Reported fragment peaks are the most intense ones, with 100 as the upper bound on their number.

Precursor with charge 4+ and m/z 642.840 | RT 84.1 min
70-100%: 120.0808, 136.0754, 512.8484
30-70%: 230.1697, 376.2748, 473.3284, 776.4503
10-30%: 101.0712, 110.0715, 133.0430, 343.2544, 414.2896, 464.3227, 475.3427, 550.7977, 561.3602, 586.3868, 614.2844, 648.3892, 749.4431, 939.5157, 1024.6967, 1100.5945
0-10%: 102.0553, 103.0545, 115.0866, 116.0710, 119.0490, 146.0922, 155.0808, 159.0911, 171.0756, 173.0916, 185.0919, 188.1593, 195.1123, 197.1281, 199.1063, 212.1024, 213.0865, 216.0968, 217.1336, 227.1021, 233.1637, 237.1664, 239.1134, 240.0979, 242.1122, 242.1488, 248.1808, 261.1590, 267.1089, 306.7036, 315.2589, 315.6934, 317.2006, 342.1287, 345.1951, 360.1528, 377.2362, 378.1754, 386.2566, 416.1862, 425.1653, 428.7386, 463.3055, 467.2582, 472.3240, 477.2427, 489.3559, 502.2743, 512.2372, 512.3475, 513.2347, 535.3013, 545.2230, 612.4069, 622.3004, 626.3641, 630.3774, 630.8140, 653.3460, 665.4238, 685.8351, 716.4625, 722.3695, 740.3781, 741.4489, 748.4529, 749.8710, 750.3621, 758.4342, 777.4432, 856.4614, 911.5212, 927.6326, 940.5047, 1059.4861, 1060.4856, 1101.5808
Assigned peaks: y(1) = 376.2748; y(2) = 475.3427; y(3) = 612.4069; y(3)^2 = 306.7036; y(4) = 741.4489; y(5) = 856.4614; y(5)^2 = 428.7386; y(6)^2 = 502.2743; y(7) = 1100.5945; y(7)^2 = 550.7977; y(8)^2 = 630.8140; b(1) = 343.2544; b(2) = 414.2896; b(3) = 561.3602; b(4) = 648.3892; b(5) = 776.4503; b(6) = 939.5157; y(8)-NH3^2 = 622.3004; y(9)-H2O^2 = 685.8351; y(10)-H2O^2 = 749.8710; y(10)-NH3^2 = 750.3621; b(4)-H2O = 630.3774; b(5)-H2O = 758.4342; a(1) = 315.2589; a(5) = 748.4529; a(6) = 911.5212; internal-SQ = 216.0968; internal-EH-CO = 239.1134; internal-LQ = 242.1488; internal-EH = 267.1089; internal-PFD = 360.1528; imm. Q = 101.0712; imm. E = 102.0553; imm. H = 110.0715; imm. F = 120.0808; imm. C(cam) = 133.0430; imm. Y = 136.0754; intact tag = 230.1697
Call: (tmt)-IAFSQYLQQC(cam)PFDEHVK(tmt)
Assignment confidence: 99%
PTMs: a TMT 6/10/11-plex tag on the N-terminus, carbamidomethylation on C10 and a TMT 6/10/11-plex tag on K17
Chemical formula: C112[13C]8H180N26[15N]2O32S
Intensity explained: 54%
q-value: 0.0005
Protein: Albumin (ALB, P02769)
Organism: Bos taurus
Observed mass: 2567.331 Da
Specificity: one end was not made by the enzyme

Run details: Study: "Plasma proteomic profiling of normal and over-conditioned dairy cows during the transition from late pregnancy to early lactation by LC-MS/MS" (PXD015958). The sample originates from Bos taurus. Sample conditions: strain: Holstein; material: blood plasma. enzyme=trypsin. MS instrument: Q Exactive Plus.